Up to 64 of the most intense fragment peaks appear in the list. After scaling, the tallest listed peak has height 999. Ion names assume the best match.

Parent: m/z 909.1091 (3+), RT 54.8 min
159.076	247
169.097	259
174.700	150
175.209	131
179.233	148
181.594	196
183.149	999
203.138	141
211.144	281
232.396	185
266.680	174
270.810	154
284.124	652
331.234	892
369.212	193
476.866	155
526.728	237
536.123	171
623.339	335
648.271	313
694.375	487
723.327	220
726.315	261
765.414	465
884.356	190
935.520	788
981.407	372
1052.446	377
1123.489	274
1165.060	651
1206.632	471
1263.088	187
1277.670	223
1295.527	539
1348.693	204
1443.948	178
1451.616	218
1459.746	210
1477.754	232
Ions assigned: 331.234 (y2) | 623.339 (y4) | 694.375 (y5) | 765.414 (y6) | 935.520 (y8) | 1206.632 (y11) | 1277.670 (y12) | 1477.754 (y14) | 1165.060 (y22 2+) | 284.124 (b3) | 1459.746 (y14-H2O) | 159.076 (a2) | 169.097 (int. AP) | 183.149 (int. PL-CO) | 211.144 (int. PL) | 369.212 (int. LPAS)
Candidate peptides:
  DAPLPASMQAHEEAAGDVGLAAYEK[+56.0262]K (prob. 40%)
Neutral mass: 2724.305 Da

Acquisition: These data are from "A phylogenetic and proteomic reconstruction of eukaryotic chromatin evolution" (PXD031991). Comparative proteomics of histones and chromatin proteins across eukaryotes and archaea, to map histone post-translational modifications and reconstruct chromatin evolution. Histones were acid-extracted from diverse species and analysed by LC-MS/MS; this deposit holds a single run from Acanthamoeba castellanii. Nuclei isolation, acid (HCl or H2SO4) histone extraction, TCA precipitation; propionic anhydride derivatization, trypsin digestion, phenyl isocyanate derivatization; EASY-nLC 1000, 50 cm C18, 90 min gradient, Orbitrap Fusion Lumos, positive DDA with CID and HCD. Proteins were proteolysed with trypsin. The instrument in this experiment was Orbitrap Fusion Lumos; ions were fragmented by HCD.